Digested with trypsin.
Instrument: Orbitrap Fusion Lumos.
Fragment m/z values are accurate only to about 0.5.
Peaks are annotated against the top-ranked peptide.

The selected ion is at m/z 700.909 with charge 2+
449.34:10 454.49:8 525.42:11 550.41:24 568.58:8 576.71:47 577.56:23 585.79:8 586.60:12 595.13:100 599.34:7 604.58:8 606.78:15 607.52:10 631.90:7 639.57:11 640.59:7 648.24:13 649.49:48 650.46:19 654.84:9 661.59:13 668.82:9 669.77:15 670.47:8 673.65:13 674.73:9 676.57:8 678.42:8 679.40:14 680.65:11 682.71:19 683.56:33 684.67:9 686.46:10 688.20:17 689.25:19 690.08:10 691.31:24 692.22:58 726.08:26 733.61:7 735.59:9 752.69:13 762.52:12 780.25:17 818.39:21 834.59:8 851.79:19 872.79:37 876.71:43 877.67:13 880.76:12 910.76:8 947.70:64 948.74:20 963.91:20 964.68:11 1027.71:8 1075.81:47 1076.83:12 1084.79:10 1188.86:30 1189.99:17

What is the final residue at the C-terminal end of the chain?
Lysine, i.e. K.

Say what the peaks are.
449.34 is y5, 550.41 is y6 +T, 649.49 is y7 +V, 762.52 is y8 +I, 876.71 is y9 +N, 947.70 is y10 +A, 1075.81 is y11 +Q, 1188.86 is y12 +I, 595.13 is y12++, 454.49 is b4, 525.42 is b5 +A, 639.57 is b6 +N, 752.69 is b7 +I, 851.79 is b8 +V, 735.59 is b7-NH3, 834.59 is b8-NH3, 692.22 is parent-H2O++, 650.46 is y7 13C, 877.67 is y9 13C, 948.74 is y10 13C, 1076.83 is y11 13C, 1189.99 is y12 13C

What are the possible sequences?
IVIQANIVTSGTGK
Confidence: 0.99

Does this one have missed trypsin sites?
Missed cleavages: none.

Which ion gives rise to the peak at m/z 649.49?
At m/z 649.49: y7, corresponding to the last 7 residues (VTSGTGK), charge 1+.

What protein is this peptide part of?
Peptide N-acetyl-beta-D-glucosaminyl asparaginase amidase A N-terminal domain-containing protein (SELMODRAFT_11523, D8SGC1), residues 489 to 502 (other genes whose proteins hold it: 1).

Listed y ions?
y5, y6, y7, y8, y9, y10, y11 and y12.